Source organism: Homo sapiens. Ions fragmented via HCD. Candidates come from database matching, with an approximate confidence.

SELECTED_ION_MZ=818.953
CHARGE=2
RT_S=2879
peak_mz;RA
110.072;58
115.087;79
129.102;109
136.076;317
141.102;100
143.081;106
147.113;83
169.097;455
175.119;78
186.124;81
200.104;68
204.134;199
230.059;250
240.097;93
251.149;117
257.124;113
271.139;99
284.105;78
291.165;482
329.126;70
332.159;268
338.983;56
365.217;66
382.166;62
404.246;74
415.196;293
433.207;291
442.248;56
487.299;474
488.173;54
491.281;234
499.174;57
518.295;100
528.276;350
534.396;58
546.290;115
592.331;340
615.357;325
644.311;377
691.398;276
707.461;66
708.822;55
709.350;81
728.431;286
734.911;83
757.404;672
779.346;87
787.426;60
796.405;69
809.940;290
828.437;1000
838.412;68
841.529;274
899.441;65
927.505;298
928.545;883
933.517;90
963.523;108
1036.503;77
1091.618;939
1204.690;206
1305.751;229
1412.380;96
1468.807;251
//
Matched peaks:
ion	m/z
y1	147.11
y4	487.30
y5	615.36
y6	728.43
y7	841.53
y8	928.55
y9	1091.62
y10	1204.69
y11	1305.75
y12	1468.81
y12++	734.91
b2	169.10
b3	332.16
b4	433.21
b5	546.29
b6	709.35
y1-H2O	129.10
b4-H2O	415.20
b5-H2O	528.28
a2	141.10
a5	518.30
p-H2O++	809.94
immonium Y	136.08
Call: PAYTLYSLIQPSRK [firm, 99%]
Modified residues: none | Elemental formula: C76H121N19O21 | Monoisotopic mass: 1635.8984 Da | Protein match: Natural killer cell receptor 2B4 (CD244, Q9BZW8) | Protein positions: 312-325 | Neutral mass: 1635.891 Da